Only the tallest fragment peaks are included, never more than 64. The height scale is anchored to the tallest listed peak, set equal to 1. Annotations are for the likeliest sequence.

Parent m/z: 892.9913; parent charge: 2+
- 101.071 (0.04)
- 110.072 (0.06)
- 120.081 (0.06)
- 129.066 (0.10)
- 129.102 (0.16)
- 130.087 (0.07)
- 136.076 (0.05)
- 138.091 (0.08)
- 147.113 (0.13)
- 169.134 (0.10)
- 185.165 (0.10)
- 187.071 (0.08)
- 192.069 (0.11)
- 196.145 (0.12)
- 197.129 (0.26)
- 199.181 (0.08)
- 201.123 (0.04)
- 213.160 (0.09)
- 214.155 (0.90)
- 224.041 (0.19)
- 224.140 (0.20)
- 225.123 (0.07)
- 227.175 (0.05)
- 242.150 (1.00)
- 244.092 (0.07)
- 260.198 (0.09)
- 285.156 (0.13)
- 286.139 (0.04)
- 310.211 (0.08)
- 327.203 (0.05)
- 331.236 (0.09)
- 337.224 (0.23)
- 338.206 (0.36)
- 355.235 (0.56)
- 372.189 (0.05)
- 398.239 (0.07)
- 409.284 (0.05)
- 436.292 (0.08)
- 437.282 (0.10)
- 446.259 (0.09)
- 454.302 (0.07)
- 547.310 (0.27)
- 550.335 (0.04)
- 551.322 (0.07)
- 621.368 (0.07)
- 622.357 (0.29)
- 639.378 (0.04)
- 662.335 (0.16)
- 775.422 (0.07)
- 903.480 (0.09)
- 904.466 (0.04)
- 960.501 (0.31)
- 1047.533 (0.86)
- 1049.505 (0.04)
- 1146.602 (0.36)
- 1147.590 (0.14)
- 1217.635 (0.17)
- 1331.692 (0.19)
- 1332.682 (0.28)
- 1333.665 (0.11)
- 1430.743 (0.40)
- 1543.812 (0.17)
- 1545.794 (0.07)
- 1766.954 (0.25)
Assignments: 147.113 = y1 | 260.198 = y2 | 331.236 = y3 | 446.259 = y4 | 547.310 = y5 | 662.335 = y6 | 775.422 = y7 | 903.480 = y9 | 960.501 = y10 | 1047.533 = y11 | 1146.602 = y12 | 1217.635 = y13 | 1331.692 = y14 | 1430.743 = y15 | 1543.812 = y16 | 242.150 = b2 | 355.235 = b3 | 454.302 = b4 | 639.378 = b6 | 129.102 = y1-H2O | 130.087 = y1-NH3 | 224.140 = b2-H2O | 225.123 = b2-NH3 | 337.224 = b3-H2O | 338.206 = b3-NH3 | 436.292 = b4-H2O | 437.282 = b4-NH3 | 550.335 = b5-H2O | 551.322 = b5-NH3 | 621.368 = b6-H2O | 622.357 = b6-NH3 | 101.071 = a1 | 214.155 = a2 | 129.066 = internal GA | 185.165 = internal IV-CO | 187.071 = internal DA | 199.181 = internal II-CO | 213.160 = internal IV | 227.175 = internal II | 285.156 = internal VNA | 327.203 = internal IVN | 372.189 = internal NAVS | 398.239 = internal IVNA
Best candidate: QIIVNAVSGGAIDTDALK
Chance of being right: 99%
Alternatives: none
Mods: none
Elemental formula: C77H133N21O27
Precursor mass error: +0.0 ppm
Explained intensity: 79%
Bonds covered: 15 of 17
Protein match: Enoyl-[acyl-carrier-protein] reductase [NADPH] FabL (fabL, P71079)
Neutral mass: 1783.968 Da
Residues the ladder does not order: Q1-I2, G10-A11

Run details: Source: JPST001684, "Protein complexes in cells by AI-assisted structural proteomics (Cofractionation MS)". Biological source: Bacillus subtilis subsp. subtilis str. 168. The sample: strain: 168. Proteins were proteolysed with trypsin. MS instrument: Q Exactive.